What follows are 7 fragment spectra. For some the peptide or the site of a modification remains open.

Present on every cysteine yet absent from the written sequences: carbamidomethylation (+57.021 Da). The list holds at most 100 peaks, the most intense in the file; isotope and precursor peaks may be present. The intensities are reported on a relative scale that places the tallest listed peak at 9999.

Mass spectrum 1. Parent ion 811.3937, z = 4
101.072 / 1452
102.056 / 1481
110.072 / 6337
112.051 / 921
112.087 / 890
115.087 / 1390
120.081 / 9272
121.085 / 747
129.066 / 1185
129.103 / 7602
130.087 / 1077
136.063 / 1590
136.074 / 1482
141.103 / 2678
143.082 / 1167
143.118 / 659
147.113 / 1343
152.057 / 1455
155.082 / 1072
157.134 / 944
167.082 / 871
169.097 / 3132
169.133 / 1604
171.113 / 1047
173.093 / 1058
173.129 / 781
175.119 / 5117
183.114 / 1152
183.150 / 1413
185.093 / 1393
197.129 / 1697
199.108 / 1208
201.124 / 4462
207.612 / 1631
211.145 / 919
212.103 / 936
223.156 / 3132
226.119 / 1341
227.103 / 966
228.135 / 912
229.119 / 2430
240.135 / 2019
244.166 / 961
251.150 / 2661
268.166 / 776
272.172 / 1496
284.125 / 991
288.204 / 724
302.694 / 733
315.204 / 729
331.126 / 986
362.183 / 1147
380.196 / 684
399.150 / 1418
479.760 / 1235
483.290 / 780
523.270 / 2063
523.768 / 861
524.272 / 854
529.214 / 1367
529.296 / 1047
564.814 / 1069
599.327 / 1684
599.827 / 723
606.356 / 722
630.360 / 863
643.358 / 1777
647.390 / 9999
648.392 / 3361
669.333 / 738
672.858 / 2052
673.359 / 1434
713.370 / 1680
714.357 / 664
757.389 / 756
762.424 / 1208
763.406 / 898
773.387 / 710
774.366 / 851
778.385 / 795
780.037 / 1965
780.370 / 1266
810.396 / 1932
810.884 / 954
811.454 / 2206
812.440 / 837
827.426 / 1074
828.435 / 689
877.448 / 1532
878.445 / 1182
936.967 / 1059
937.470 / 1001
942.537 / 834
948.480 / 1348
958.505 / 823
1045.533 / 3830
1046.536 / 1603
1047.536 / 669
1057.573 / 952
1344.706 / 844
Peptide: HIELLSQHVAS(ph)FPTSGADLNPADDPYVLR
Certainty: 98%
Modifications: phosphorylation on S11 | Elemental formula: C141H217N38O48P | Share of listed intensity explained: 63% | Bond coverage: 13 of 28 | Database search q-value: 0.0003 | Residues whose order the peaks leave open: H1-I2, S6-H8, S11-N20, P25-V27
Fragment matches:
imm. Q 101.07
imm. E 102.06
imm. H 110.07
imm. R-NH3 112.09
imm. F 120.08
imm. F M+1 121.09
internal GA 129.07
imm. Y 136.07
internal PA-CO 141.10
internal VA-CO 143.12
internal PA 169.10
internal VA 171.11
internal LS-CO 173.13
y1 175.12
internal LS-H2O 183.11
internal PT 199.11
internal LS 201.12
internal NP 212.10
a2 223.16
internal LN 228.14
internal DL 229.12
b2 251.15
internal PAD 284.13
y2 288.20
internal SGAD 331.13
b3-H2O 362.18
b3 380.20
internal PADD 399.15
b8²⁺ 479.76
y9²⁺ 523.27
y9²⁺ M+1 523.77
y9²⁺ M+2 524.27
b9²⁺ 529.30
b10²⁺ 564.81
b11-H3PO4²⁺ 599.33
b11-H3PO4²⁺ M+1 599.83
b5 606.36
y5-NH3 630.36
y5 647.39
y5 M+1 648.39
b12-H3PO4²⁺ 672.86
b12-H3PO4²⁺ M+1 673.36
y6 762.42
y7 877.45
y7 M+1 878.45
b18-H3PO4²⁺ 936.97
b18-H3PO4²⁺ M+1 937.47
y8 948.48
b8 958.51
y9 1045.53
y9 M+1 1046.54
y9 M+2 1047.54
b9 1057.57
b12-H3PO4 1344.71

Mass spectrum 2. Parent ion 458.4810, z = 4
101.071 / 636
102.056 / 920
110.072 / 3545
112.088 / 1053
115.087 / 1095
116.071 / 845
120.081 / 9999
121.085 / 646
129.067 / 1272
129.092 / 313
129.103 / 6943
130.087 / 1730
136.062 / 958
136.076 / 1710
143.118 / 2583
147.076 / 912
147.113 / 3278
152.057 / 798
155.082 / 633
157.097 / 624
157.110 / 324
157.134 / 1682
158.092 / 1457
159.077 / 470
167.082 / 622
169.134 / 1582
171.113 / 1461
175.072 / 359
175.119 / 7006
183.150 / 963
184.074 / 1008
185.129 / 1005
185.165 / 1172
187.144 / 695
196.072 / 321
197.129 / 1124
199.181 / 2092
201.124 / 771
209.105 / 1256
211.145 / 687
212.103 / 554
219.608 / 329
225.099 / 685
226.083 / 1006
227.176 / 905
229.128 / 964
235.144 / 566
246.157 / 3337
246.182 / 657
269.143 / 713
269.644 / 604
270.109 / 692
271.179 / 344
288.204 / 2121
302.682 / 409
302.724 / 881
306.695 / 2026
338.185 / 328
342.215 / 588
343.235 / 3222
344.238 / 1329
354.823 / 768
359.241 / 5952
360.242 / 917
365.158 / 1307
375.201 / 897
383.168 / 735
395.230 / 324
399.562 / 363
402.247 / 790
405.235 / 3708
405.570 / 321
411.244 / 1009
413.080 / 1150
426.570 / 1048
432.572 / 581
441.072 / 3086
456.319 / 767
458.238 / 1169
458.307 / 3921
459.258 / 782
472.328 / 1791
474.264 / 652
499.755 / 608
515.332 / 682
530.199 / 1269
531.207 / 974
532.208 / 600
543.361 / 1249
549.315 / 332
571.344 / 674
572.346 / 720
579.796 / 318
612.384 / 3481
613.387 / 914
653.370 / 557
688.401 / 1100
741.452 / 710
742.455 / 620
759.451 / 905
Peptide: SSS(ph)FNHRPPPTALLAR
Certainty: 60%
Close rivals: SS(ph)SFNHRPPPTALLAR, probability 15%; S(ph)SSFNHRPPPTALLAR, probability 15%
Fragment matches (top candidate):
imm. H 110.07
imm. R-NH3 112.09
imm. F 120.08
imm. F M+1 121.09
a2 147.08
y1-H2O 157.11
y1-NH3 158.09
b2 175.07
y1 175.12
y2-NH3 229.13
y2 246.16
y3-NH3 342.22
y3 359.24
y3 M+1 360.24
y8-NH3²⁺ 411.24
y4 472.33
y5 543.36

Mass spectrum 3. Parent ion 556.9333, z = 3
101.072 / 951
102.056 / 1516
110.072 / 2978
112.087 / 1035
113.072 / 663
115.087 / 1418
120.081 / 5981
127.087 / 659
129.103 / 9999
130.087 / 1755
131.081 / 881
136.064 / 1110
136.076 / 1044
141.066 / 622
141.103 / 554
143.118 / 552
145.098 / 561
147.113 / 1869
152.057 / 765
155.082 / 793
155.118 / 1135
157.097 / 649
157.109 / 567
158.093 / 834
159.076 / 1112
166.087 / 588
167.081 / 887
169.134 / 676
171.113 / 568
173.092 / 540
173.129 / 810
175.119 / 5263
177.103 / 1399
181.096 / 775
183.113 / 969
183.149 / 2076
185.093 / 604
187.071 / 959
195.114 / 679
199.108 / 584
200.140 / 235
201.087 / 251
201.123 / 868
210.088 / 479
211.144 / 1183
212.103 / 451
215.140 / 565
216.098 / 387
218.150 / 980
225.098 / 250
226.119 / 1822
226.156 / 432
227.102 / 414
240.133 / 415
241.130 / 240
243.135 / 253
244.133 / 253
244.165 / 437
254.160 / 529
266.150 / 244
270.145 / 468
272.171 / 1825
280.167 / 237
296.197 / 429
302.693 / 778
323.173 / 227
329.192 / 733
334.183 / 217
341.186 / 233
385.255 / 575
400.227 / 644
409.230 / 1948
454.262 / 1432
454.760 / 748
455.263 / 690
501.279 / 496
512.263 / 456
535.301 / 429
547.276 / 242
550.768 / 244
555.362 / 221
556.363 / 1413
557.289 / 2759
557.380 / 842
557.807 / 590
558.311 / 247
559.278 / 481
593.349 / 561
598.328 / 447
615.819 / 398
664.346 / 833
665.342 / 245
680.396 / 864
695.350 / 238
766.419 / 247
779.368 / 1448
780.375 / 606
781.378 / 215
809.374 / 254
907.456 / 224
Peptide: ASS(ph)LIENGHSAIPHR
Certainty: 75%
Close rivals: AS(ph)SLIENGHSAIPHR, probability 20%
Fragment matches (top candidate):
imm. E 102.06
imm. H 110.07
imm. R-NH3 112.09
a2 131.08
b2-H2O 141.07
y1-H2O 157.11
y1-NH3 158.09
b2 159.08
y1 175.12
y3 409.23
b5-H3PO4 454.26
b5-H3PO4 M+1 455.26
y10-NH3²⁺ 550.77
y10²⁺ 559.28
y5 593.35
y11²⁺ 615.82

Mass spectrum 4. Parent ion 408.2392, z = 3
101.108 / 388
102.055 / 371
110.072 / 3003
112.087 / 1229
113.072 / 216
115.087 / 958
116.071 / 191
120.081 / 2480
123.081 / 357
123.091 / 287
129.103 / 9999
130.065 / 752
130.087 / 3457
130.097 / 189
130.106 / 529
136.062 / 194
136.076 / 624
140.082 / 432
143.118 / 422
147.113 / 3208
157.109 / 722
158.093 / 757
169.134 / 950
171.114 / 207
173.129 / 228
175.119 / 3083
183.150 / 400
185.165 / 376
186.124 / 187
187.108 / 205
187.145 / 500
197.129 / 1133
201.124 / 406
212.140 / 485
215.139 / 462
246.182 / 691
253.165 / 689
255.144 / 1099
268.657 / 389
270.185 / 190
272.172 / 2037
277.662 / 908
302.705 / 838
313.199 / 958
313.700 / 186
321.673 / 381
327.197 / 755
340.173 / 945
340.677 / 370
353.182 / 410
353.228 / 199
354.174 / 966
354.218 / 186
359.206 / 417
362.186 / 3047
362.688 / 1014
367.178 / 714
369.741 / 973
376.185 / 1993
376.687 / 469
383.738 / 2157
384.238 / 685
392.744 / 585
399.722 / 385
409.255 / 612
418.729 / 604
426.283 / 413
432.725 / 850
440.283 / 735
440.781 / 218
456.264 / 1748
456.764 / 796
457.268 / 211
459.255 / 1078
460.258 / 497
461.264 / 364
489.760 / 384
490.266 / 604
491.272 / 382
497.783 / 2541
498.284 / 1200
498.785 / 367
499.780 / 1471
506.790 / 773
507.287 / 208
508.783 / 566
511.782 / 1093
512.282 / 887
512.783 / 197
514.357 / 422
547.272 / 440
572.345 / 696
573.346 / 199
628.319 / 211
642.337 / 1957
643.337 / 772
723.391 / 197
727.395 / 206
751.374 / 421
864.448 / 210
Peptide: RRAS(ph)TVLIVK
Certainty: 90%
Close rivals: RRAST(ph)VLIVK, probability 10%
Modifications: phosphorylation on S4 | Elemental formula: C50H96N17O16P | Share of listed intensity explained: 33% | Bond coverage: 5 of 9 | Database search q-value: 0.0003 | Residues whose order the peaks leave open: A3-V6
Fragment matches (top candidate):
imm. K 101.11
imm. R-NH3 112.09
y1-H2O 129.10
y1-NH3 130.09
y1 147.11
b2²⁺ 157.11
y2 246.18
b5-H3PO4²⁺ 277.66
b6-H3PO4²⁺ 327.20
b6-H2O²⁺ 367.18
b6²⁺ 376.19
b6²⁺ M+1 376.69
b7-H3PO4²⁺ 383.74
b7-H3PO4²⁺ M+1 384.24
b7²⁺ 432.73
b8-H3PO4²⁺ 440.28
b8-H3PO4²⁺ M+1 440.78
b7 864.45

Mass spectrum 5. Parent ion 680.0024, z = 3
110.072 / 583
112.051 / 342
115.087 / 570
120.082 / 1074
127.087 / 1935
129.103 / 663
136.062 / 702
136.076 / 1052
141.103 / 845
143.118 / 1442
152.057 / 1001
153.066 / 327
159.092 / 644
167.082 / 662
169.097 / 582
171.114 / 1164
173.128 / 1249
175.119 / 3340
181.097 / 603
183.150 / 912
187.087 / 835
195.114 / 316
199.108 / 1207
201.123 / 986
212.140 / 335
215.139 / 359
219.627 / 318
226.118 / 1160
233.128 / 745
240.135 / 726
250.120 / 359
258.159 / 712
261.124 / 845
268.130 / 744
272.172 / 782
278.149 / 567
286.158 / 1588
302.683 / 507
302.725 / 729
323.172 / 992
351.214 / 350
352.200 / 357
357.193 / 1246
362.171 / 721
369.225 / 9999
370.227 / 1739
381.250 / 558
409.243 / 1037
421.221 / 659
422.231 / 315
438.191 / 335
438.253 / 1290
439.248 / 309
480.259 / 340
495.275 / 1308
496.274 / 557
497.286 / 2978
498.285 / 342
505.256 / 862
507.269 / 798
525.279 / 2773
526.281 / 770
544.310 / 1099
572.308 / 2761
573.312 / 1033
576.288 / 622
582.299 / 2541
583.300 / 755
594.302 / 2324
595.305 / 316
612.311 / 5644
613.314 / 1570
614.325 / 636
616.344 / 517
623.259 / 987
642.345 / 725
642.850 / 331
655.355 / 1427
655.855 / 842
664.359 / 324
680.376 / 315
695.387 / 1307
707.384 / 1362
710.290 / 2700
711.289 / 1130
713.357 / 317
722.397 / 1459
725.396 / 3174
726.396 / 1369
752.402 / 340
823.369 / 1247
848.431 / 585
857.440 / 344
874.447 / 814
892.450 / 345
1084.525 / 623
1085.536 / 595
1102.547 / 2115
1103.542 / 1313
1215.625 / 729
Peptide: YPTPIPTSSTGILSSS(ph)PPR
Certainty: 99%
Modifications: phosphorylation on S16 | Elemental formula: C87H141N22O32P | Share of listed intensity explained: 55% | Bond coverage: 11 of 18 | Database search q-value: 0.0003 | Residues whose order the peaks leave open: Y1-P2, P4-I5, P6-S8, S9-G11, S15-S16
Fragment matches:
imm. Y 136.08
internal GI-CO 143.12
internal GI 171.11
internal LS-CO 173.13
y1 175.12
internal PT-H2O 181.10
internal PP 195.11
internal PT 199.11
internal LS 201.12
y4-H3PO4²⁺ 219.63
a2 233.13
b2 261.12
y2 272.17
y3-H2O 351.21
y3-NH3 352.20
b3 362.17
y3 369.23
y3 M+1 370.23
internal PTPI 409.24
internal PIPTS 496.27
y5-H3PO4 525.28
y5-H3PO4 M+1 526.28
a5 544.31
b5 572.31
b5 M+1 573.31
y6-H3PO4 612.31
y6-H3PO4 M+1 613.31
y5 623.26
y6 710.29
y6 M+1 711.29
y7-H3PO4 725.40
y7-H3PO4 M+1 726.40
b7-H2O 752.40
y7 823.37
b8 857.44
b11-H2O 1084.53
b11-H2O M+1 1085.54
b11 1102.55
b11 M+1 1103.54
b12 1215.63

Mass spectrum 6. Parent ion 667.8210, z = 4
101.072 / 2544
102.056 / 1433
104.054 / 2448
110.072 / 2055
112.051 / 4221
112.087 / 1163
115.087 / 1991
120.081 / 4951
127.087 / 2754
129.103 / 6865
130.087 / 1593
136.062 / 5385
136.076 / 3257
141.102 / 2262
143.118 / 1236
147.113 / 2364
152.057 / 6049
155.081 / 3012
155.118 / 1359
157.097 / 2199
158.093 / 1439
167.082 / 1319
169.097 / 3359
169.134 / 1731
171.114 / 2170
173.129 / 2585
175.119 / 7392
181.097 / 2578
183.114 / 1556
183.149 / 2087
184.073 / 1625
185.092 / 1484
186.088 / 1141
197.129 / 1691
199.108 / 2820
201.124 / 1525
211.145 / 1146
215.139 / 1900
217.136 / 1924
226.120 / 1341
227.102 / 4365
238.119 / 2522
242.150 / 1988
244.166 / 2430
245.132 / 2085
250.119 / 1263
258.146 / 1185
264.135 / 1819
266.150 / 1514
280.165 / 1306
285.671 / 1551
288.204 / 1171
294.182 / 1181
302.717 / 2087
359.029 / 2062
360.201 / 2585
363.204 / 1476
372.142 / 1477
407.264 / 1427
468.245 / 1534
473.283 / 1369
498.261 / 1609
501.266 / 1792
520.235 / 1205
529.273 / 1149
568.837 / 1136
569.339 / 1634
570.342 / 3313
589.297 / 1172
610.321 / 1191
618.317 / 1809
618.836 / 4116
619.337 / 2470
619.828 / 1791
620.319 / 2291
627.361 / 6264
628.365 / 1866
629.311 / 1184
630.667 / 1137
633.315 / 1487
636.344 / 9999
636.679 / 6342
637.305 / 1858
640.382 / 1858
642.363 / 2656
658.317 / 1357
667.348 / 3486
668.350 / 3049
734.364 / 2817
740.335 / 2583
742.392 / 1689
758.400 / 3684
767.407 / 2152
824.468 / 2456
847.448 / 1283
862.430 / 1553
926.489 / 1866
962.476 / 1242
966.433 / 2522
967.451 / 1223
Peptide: LPS(ph)PPPAPEIQIGPTS(ph)PAMGPIANR
Certainty: 90%
Close rivals: LPS(ph)PPPAPEIQIGPT(ph)SPAMGPIANR, probability 5%
Modifications: phosphorylation on S3 and phosphorylation on S16 | Elemental formula: C112H184N30O39P2S | Share of listed intensity explained: 25% | Bond coverage: 10 of 24 | Residues whose order the peaks leave open: L1-P2, S3-A7, P8-E9, I10-S16, P17-A18, A23-N24
Fragment matches (top candidate):
imm. Q 101.07
imm. E 102.06
imm. M 104.05
imm. R-NH3 112.09
y1-NH3 158.09
y1 175.12
a2 183.15
b2 211.15
internal PPA 266.15
b3-H3PO4 280.17
y5²⁺ 285.67
y3 360.20
internal PPPA 363.20
internal PEIQ 468.25
y4 473.28
y10-H3PO4²⁺ 498.26
y5 570.34
internal PPPAPE 589.30
y6 627.36
y6 M+1 628.37
b7-H3PO4 642.36
b7 740.34
y7 758.40
y9 926.49
b9 966.43

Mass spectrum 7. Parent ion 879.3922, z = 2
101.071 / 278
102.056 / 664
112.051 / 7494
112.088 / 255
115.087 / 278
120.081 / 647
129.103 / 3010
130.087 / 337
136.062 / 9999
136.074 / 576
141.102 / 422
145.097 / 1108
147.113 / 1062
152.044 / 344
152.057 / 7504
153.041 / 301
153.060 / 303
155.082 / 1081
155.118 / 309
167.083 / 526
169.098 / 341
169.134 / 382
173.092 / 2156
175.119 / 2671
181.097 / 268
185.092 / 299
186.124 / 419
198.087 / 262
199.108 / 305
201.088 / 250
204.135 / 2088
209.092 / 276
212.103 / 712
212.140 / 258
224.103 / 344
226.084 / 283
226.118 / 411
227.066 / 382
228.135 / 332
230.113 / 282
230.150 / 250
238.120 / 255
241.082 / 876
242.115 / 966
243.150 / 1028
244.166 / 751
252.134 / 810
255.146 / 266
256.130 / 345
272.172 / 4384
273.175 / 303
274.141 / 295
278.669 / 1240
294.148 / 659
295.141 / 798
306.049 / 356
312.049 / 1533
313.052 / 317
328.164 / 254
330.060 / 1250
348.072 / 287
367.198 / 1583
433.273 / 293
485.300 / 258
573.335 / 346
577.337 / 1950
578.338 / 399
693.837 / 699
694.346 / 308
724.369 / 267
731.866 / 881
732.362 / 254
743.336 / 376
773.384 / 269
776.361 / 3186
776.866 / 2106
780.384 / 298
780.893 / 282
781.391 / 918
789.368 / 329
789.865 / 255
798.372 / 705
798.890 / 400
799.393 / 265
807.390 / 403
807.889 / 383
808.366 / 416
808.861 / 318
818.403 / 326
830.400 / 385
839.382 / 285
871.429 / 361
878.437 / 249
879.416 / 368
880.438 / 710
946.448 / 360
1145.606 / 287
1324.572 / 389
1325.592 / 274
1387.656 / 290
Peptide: TATPGSAGAGAGDS(ph)PLYGK
Certainty: 85%
Modifications: phosphorylation on S14 | Elemental formula: C71H113N20O30P | Share of listed intensity explained: 20% | Bond coverage: 6 of 18 | Residues whose order the peaks leave open: T1-A2, P4-S14, P15-L16
Fragment matches:
y1-H2O 129.10
y1-NH3 130.09
imm. Y 136.07
a2 145.10
y1 147.11
b2-H2O 155.08
b2 173.09
y2-H2O 186.12
y2 204.14
b3-H2O 256.13
b3 274.14
y3 367.20
y5 577.34
y5 M+1 578.34
y16-H3PO4²⁺ 693.84
y8-H3PO4 818.40
precursor-H3PO4²⁺ 830.40

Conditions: The origin of the sample is Neurospora crassa. Proteins were digested with trypsin. MS used: Q Exactive.